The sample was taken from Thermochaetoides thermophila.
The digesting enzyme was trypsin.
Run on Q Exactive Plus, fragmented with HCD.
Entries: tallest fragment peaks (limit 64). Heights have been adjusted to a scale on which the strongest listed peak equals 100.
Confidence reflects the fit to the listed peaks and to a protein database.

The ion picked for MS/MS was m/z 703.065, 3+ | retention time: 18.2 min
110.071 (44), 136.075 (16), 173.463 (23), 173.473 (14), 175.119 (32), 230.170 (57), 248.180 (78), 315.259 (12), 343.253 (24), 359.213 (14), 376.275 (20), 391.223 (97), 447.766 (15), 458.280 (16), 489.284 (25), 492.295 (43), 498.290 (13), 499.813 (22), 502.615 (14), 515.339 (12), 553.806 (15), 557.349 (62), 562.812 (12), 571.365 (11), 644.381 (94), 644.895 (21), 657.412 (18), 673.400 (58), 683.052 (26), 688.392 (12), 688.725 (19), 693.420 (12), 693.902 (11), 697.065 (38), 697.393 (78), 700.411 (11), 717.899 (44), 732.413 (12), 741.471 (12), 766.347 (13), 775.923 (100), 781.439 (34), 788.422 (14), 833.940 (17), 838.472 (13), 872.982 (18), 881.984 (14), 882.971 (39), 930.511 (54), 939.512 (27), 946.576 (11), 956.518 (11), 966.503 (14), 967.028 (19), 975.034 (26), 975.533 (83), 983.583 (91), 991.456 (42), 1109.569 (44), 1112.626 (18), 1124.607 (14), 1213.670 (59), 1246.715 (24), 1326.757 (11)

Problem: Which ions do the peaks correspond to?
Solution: 110.071 Imm-H | 175.119 y1 | 230.170 cleaved tag | 315.259 a1 | 343.253 b1 | 499.813 b7^2+ | 557.349 b3 | 673.400 y7 | 697.065 parent-18^3+ | 697.393 parent-17^3+ | 717.899 b11^2+ | 741.471 b5 | 775.923 y15^2+ | 788.422 y8 | 838.472 b14^2+ | 872.982 b15-18^2+ | 881.984 b15^2+ | 882.971 y17^2+ | 1109.569 y11

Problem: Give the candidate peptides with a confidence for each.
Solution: (+229.16)-IVDIATRPSHDAVASIGR
Certainty: confident
Looks chimeric with: (+229.16)-GIVASPDSYPQYANNER, charge 3, m/z 704.02; its peaks: 657.412 b5 | 766.347 y6 | 956.518 b8 | 991.456 y8